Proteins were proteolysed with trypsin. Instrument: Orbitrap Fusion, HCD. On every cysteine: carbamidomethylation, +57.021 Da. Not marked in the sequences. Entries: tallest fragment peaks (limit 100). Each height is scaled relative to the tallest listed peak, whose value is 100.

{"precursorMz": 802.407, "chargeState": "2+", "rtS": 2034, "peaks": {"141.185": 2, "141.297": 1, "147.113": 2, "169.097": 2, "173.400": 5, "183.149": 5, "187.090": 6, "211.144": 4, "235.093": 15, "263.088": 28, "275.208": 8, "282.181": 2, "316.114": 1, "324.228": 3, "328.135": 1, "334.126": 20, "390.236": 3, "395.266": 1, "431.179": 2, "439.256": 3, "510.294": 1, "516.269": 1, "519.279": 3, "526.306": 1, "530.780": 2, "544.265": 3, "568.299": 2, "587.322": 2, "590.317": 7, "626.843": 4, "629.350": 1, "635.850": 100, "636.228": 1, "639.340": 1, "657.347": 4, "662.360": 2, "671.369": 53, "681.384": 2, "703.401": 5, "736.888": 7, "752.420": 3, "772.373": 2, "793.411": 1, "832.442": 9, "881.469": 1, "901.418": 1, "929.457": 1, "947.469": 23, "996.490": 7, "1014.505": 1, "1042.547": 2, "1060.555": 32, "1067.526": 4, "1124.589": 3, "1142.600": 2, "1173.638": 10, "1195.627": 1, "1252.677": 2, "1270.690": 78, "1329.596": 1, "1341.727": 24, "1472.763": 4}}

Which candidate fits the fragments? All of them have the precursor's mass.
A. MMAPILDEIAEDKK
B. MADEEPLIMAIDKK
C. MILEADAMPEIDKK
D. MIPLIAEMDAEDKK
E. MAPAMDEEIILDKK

MMAPILDEIAEDKK, candidate A.

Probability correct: 99%
Annotation:
y1 147.113
int(AP) 169.097
int(PI-CO) 183.149
int(PI) 211.144
a2 235.093
b2 263.088
y2 275.208
int(API) 282.181
b3-H2O 316.114
int(PIL) 324.228
b3 334.126
y3 390.236
int(APIL) 395.266
b4 431.179
int(PILD) 439.256
a5 516.269
y4 519.279
y9^2+ 530.780
b5 544.265
int(PILDE) 568.299
y10^2+ 587.322
y5 590.317
y11-H2O^2+ 626.843
a6 629.350
y11^2+ 635.850
b6-H2O 639.340
b6 657.347
y12-H2O^2+ 662.360
y12^2+ 671.369
int(PILDEI) 681.384
y6 703.401
y13^2+ 736.888
b7 772.373
precursor-H2O^2+ 793.411
y7 832.442
b8 901.418
y8-H2O 929.457
y8 947.469
b9-H2O 996.490
b9 1014.505
y9-H2O 1042.547
y9 1060.555
b10-H2O 1067.526
y10 1173.638
y11-H2O 1252.677
y11 1270.690
b12 1329.596
y12 1341.727
y13 1472.763